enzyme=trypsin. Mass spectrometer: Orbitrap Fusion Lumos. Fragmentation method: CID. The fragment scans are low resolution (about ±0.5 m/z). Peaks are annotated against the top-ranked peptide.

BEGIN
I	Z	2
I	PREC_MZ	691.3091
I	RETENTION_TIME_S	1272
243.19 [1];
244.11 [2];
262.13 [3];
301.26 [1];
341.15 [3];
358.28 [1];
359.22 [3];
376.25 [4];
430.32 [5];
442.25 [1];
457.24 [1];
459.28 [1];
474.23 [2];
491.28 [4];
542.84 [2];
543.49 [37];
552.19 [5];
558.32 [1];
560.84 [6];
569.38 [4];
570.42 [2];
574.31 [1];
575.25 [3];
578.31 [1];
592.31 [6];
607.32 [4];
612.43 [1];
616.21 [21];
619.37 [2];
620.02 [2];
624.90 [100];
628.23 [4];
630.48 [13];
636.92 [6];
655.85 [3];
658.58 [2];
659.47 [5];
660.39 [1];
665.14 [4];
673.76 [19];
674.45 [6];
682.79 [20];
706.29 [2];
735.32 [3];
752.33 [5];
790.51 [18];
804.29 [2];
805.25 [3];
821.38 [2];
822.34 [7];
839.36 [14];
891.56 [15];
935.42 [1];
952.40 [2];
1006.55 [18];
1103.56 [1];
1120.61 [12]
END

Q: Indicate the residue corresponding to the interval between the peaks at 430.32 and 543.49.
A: Taking the difference yields 113.17, in agreement with leucine or isoleucine (L/I), residue mass 113.08.

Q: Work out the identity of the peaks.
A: 262.13: y2, 376.25: y3, 491.28: y4, 592.31: y5, 752.33: y6, 839.36: y7, 952.40: y8, 301.26: b1, 430.32: b2, 543.49: b3, 630.48: b4, 790.51: b5, 891.56: b6, 1006.55: b7, 1120.61: b8, 244.11: y2-H2O, 359.22: y3-NH3, 474.23: y4-NH3, 574.31: y5-H2O, 575.25: y5-NH3, 735.32: y6-NH3, 821.38: y7-H2O, 822.34: y7-NH3, 612.43: b4-H2O

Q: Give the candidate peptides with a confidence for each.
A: (+229.16)-AEISC(+57.02)TDNQD (0.99)

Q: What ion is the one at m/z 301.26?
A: Ion: b1. m/z: 301.26. Corresponds to the first residue (A), charge 1+.

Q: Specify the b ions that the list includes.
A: b1, b2, b3, b4, b5, b6, b7 and b8.